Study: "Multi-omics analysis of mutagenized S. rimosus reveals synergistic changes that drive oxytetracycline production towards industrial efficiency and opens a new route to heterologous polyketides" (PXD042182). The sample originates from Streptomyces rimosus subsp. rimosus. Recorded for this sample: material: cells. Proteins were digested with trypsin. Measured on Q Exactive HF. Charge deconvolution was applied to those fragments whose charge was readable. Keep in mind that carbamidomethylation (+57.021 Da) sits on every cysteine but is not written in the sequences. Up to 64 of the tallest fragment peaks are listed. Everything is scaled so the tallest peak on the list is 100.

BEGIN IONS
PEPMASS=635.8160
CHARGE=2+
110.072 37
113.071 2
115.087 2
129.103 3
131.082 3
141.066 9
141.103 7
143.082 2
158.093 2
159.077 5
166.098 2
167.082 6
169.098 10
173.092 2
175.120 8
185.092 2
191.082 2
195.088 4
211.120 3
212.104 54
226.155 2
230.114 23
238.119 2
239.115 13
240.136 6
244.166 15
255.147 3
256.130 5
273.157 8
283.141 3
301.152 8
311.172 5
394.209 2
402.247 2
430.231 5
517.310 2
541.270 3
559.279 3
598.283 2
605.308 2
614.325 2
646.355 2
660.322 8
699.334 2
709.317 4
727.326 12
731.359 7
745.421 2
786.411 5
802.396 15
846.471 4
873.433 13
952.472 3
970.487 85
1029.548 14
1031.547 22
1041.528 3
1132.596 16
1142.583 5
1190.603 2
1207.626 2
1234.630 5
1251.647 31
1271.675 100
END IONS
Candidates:
  GTAAPAAATEGEPK: 0.99
PTMs: none; Molecular formula: C53H87N15O21; Error: -2.1 ppm; Bonds covered: 10 of 13; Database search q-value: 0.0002; Taxon: Streptomyces rimosus; Neutral mass: 1269.617 Da
Annotation:
- internal AA-28, 115.087
- y1-18, 129.103
- a2, 131.082
- b2-18, 141.066
- internal AP-28, 141.103
- internal AA, 143.082
- b2, 159.077
- internal AP, 169.098
- internal TA, 173.092
- b3-18, 212.104
- y2-18, 226.155
- b3, 230.114
- internal AAP, 240.136
- y2, 244.166
- a4, 273.157
- b4-18, 283.141
- b4, 301.152
- internal AAPA, 311.172
- y4, 430.231
- y5, 559.279
- y6, 660.322
- y7, 731.359
- y8, 802.396
- y9, 873.433
- y10-18, 952.472
- y10, 970.487
- y11, 1041.528